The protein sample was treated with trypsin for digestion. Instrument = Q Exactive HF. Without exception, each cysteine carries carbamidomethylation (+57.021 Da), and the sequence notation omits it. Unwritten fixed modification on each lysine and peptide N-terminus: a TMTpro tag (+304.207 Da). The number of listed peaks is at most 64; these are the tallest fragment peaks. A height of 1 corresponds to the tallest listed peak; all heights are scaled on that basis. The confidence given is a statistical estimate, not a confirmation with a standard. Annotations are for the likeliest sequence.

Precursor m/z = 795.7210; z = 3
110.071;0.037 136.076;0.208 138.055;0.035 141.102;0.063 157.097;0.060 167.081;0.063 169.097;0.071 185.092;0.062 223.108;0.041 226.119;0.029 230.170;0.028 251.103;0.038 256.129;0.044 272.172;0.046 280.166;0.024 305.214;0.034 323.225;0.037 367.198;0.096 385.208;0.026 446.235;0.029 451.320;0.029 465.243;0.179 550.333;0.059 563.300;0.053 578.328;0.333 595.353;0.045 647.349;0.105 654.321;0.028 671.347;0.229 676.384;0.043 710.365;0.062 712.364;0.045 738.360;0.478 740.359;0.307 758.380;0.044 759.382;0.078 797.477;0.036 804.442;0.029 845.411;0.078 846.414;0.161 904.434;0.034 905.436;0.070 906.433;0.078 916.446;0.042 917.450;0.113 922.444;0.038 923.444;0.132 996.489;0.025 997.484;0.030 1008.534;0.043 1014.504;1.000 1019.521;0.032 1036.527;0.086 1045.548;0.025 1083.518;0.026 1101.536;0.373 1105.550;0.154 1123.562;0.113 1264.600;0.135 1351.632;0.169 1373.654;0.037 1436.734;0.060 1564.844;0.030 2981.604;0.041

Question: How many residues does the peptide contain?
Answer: Number of residues: 19.

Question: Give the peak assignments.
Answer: 272.17 (y2), 446.24 (y4), 671.35 (y6), 758.38 (y7), 845.41 (y8), 916.45 (y9), 465.24 (b1), 578.33 (b2), 738.36 (b3), 922.44 (b5), 654.32 (y6-17), 550.33 (a2), 710.37 (a3), 256.13 (int. SPA), 385.21 (int. PSLS), 136.08 (immonium Y), 305.21 (tag ion)

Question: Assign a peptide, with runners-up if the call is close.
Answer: {"CICPSLSYSPASSPQSSPR": 0.99}

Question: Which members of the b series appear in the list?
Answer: b1, b2, b3 and b5.

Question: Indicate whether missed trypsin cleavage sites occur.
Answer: No.

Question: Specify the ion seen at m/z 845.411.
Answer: mz=845.411; ion=y8; description=the last 8 residues (SSPQSSPR), charge 1+